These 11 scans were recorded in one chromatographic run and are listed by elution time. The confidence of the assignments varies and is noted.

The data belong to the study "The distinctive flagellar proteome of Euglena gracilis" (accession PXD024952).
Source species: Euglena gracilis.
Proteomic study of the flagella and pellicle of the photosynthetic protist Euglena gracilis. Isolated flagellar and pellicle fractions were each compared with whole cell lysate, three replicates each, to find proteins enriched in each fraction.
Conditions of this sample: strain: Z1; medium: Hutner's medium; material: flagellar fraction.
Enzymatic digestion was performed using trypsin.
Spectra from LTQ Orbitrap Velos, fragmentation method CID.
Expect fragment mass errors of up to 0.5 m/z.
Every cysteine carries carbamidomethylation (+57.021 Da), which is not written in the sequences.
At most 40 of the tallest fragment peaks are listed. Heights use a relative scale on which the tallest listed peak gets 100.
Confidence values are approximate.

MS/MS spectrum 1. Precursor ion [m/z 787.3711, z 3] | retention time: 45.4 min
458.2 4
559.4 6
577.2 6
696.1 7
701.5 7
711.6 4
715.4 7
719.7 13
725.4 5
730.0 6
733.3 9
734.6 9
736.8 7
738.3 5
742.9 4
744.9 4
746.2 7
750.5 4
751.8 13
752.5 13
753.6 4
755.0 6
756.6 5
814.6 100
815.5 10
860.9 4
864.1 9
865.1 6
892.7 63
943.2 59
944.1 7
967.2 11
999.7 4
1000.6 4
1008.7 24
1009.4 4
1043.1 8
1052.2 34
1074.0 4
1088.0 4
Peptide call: DAASMTGVPEVM[Oxidation]GQGASGYLM[Oxidation]KK (probable, 90%)
Assignments: 458.2 [b(5)-H2O], 577.2 [b(6)], 701.5 [y(13)++], 733.3 [b(8)], 814.6 [y(15)++], 864.1 [y(16)++], 892.7 [y(17)++], 943.2 [y(18)++], 1008.7 [y(19)++], 1052.2 [y(20)++]

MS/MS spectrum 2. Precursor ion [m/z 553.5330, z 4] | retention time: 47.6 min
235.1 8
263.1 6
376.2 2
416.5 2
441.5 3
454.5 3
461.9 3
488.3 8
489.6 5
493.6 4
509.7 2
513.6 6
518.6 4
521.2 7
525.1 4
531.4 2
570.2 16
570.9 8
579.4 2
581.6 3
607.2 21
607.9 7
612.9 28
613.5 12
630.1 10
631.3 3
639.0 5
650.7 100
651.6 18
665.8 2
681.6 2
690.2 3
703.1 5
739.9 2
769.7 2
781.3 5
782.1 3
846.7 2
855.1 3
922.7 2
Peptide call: unknown

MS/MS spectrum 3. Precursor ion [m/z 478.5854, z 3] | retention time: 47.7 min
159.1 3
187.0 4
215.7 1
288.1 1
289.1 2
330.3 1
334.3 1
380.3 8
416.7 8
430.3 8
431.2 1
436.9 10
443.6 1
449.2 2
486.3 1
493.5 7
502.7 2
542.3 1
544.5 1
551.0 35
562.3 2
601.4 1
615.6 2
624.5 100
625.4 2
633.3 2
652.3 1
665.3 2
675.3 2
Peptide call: no confident match

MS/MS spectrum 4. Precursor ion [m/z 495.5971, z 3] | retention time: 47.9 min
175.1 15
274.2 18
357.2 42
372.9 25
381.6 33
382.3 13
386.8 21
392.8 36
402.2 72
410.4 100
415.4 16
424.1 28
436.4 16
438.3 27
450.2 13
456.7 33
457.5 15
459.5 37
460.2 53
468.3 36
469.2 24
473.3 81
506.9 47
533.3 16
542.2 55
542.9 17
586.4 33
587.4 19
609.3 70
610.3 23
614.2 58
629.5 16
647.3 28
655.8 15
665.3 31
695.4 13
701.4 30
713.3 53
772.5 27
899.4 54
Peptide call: unassigned

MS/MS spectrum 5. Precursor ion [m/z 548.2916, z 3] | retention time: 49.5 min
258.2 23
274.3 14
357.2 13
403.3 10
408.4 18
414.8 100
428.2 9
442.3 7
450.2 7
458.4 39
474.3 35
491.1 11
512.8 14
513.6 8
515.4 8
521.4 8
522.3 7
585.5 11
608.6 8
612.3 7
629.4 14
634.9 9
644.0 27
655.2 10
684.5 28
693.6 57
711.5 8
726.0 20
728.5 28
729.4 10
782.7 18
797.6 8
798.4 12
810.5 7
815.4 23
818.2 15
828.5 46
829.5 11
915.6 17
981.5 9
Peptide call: AWVASNVSPSVAAEVR (confident, 99%)
Assignments: 258.2 [b(2)], 274.3 [y(2)], 357.2 [b(3)], 403.3 [y(3)], 408.4 [b(8)++], 414.8 [y(8)++], 428.2 [b(4)], 458.4 [y(9)++], 474.3 [y(4)], 515.4 [b(5)], 585.5 [b(12)++], 608.6 [y(12)++], 612.3 [b(6)-NH3], 629.4 [b(6)], 634.9 [y(13)-H2O++], 644.0 [y(13)++], 684.5 [y(14)-H2O++], 693.6 [y(14)++], 711.5 [b(7)-NH3], 726.0 [b(15)-H2O++], 728.5 [b(7)], 729.4 [b(7) iso1], 797.6 [b(8)-H2O], 798.4 [b(8)-NH3], 810.5 [y(8)-H2O], 815.4 [b(8)], 828.5 [y(8)], 829.5 [y(8) iso1], 915.6 [y(9)], 981.5 [b(10)-H2O]

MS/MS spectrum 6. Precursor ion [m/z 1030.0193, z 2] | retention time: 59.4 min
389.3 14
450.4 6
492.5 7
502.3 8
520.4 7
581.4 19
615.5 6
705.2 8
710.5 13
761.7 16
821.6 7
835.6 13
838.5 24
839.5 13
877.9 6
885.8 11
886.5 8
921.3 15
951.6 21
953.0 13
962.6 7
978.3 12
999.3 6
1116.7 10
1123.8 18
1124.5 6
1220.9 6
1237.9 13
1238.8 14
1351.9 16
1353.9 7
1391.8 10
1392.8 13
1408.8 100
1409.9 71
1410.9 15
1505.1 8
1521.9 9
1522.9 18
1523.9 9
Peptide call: MSATFIGNNTAIQEMFKR (confident, 99%)
Assignments: 450.4 [y(3)], 520.4 [b(5)-H2O], 581.4 [y(4)], 705.2 [y(12)++], 710.5 [y(5)], 761.7 [y(13)++], 821.6 [y(6)-NH3], 838.5 [y(6)], 839.5 [y(6) iso1], 885.8 [y(15)++], 921.3 [y(16)++], 951.6 [y(7)], 1123.8 [y(9)], 1237.9 [y(10)], 1351.9 [y(11)], 1391.8 [y(12)-NH3], 1408.8 [y(12)], 1409.9 [y(12) iso1], 1521.9 [y(13)]

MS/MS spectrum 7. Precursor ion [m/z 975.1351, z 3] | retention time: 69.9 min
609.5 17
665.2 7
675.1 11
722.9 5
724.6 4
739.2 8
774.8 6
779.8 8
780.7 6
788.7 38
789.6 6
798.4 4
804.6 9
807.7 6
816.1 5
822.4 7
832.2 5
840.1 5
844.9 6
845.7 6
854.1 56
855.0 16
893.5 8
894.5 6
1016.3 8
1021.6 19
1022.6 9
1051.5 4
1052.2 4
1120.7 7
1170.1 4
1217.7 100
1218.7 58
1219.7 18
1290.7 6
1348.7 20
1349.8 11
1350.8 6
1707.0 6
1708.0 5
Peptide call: HADNKIDFQEFMVMPVGAANFSEGLR (probable, 90%)
Assignments: 609.5 [y(12)++], 675.1 [y(13)++], 724.6 [y(14)++], 739.2 [b(12)++], 779.8 [b(13)-H2O++ or b(13)-NH3++], 788.7 [b(13)++], 822.4 [y(7)], 854.1 [b(14)++], 893.5 [y(8)], 1016.3 [b(18)++], 1021.6 [y(10)], 1022.6 [y(10) iso1], 1120.7 [y(11)], 1217.7 [y(12)], 1218.7 [y(12) iso1], 1348.7 [y(13)], 1349.8 [y(13) iso1], 1707.0 [b(14)], 1708.0 [b(14) iso1]

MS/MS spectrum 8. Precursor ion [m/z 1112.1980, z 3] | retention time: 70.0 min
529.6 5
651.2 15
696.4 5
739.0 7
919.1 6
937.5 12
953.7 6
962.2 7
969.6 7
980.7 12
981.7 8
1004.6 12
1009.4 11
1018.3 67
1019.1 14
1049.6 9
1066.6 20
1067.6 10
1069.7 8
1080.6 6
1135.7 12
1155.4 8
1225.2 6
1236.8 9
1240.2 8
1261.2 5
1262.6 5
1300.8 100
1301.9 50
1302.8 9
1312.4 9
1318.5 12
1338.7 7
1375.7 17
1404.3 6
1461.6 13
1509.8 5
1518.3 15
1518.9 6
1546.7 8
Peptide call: CSAEFKDVEPVITSDENIPDDLM[Oxidation]ALDIGPK (probable, 90%)
Assignments: 529.6 [y(5)], 651.2 [y(12)++], 696.4 [y(7)-NH3], 739.0 [b(13)++], 937.5 [b(8)], 980.7 [y(18)++], 1009.4 [b(18)-H2O++ or b(18)-NH3++], 1018.3 [b(18)++], 1049.6 [b(9)-NH3], 1066.6 [b(9) or b(19)++], 1240.2 [y(23)-H2O++], 1262.6 [b(11)], 1300.8 [y(12)], 1301.9 [y(12) iso1], 1375.7 [b(12)], 1461.6 [b(26)++], 1509.8 [y(14)-H2O], 1546.7 [b(28)++ or b(14)-NH3]

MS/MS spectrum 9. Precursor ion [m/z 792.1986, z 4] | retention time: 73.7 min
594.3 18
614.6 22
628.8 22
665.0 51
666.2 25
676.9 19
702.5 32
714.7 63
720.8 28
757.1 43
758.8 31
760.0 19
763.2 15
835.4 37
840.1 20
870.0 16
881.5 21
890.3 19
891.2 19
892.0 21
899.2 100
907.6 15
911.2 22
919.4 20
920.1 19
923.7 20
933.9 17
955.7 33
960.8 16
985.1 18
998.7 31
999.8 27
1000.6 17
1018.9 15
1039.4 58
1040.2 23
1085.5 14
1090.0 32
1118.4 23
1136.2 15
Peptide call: [Gln->pyro-Glu]-QHNIPELVNDLIQQLVTTKPAQPVAFLR (probable, 90%)
Assignments: 614.6 [y(11)++], 665.0 [y(12)++], 702.5 [y(6)], 714.7 [y(13)++], 835.4 [y(15)++], 870.0 [b(15)++], 899.2 [y(16)++], 955.7 [y(17)++], 998.7 [y(9)]

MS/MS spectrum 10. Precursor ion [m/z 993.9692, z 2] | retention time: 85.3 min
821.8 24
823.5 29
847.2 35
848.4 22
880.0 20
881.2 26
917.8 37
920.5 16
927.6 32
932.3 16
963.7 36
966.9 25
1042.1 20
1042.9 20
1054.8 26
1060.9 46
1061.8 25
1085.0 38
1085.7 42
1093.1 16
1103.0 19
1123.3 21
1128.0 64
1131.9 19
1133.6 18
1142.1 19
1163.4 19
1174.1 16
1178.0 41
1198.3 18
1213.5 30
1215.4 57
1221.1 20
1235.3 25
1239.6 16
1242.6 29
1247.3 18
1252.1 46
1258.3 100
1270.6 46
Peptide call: not identified

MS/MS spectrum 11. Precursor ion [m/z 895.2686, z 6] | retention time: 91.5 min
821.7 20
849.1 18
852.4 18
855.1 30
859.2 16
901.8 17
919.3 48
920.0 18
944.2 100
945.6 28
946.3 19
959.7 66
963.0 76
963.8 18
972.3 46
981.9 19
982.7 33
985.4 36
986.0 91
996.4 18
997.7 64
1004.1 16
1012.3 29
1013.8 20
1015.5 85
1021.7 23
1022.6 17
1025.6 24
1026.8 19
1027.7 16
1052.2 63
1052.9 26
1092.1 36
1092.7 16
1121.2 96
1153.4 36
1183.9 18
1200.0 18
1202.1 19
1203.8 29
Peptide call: no reliable match